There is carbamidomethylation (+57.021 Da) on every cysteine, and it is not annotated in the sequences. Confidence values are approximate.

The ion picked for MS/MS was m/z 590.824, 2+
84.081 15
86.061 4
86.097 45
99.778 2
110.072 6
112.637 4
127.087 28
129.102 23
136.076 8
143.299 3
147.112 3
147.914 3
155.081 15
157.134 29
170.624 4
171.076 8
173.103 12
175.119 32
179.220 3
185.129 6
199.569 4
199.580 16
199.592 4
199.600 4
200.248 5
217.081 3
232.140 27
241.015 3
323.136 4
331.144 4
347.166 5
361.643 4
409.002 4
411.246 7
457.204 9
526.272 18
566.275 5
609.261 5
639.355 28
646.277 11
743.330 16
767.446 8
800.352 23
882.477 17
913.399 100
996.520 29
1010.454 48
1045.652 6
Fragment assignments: 84.081 is K-NH3 immonium, 86.097 is L/I immonium, 110.072 is H immonium, 157.134 is a2, 175.119 is y1, 185.129 is b2, 411.246 is y3, 526.272 is y4, 639.355 is y5, 767.446 is y6, 882.477 is y7, 996.520 is y8
Leading candidate: ALNDKLDVHR
Certainty: secure, 99%
Molecular formula: C50H85N17O16 | Monoisotopic mass: 1179.6360 Da | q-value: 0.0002

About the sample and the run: Biological source: Schistosoma mansoni. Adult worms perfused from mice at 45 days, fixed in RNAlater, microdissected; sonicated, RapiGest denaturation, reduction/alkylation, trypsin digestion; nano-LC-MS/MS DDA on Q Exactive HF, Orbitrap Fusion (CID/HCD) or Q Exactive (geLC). Experimental condition: material: esophageal fragment; time: adult, 45 days after mouse infection. Protein cleavage by trypsin.